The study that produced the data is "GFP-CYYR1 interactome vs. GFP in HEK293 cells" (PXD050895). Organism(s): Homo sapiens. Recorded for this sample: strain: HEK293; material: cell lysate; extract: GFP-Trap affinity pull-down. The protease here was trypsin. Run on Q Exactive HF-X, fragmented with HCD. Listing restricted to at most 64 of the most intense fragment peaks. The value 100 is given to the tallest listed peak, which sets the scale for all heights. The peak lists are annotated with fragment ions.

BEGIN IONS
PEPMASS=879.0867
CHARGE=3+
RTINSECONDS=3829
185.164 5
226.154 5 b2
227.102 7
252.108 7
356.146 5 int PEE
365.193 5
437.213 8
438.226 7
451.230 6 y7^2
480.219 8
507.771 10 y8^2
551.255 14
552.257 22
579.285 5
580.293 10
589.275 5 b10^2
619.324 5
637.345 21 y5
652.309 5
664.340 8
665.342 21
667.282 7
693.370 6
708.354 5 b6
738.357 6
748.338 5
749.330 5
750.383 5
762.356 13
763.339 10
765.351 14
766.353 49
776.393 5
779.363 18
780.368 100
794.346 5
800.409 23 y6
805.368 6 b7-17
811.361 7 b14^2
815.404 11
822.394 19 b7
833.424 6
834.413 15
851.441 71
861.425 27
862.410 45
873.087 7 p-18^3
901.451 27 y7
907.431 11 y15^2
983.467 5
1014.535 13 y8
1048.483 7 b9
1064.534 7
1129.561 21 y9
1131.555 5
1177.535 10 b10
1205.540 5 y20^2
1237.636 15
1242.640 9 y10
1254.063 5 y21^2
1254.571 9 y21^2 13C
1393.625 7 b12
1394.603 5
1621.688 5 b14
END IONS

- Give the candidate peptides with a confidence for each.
  KPGMFFNPEESELDLTYGNRYK 0.99

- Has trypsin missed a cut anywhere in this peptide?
  Yes; the enzyme missed 1, after R20.

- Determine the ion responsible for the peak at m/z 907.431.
  m/z 907.431 corresponds to y15^2, i.e. the last 15 residues (PEESELDLTYGNRYK), charge 2+.

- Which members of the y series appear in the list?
  y5, y6, y7, y8, y9, y10, y15, y20 and y21.

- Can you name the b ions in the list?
  b2, b6, b7, b9, b10, b12 and b14.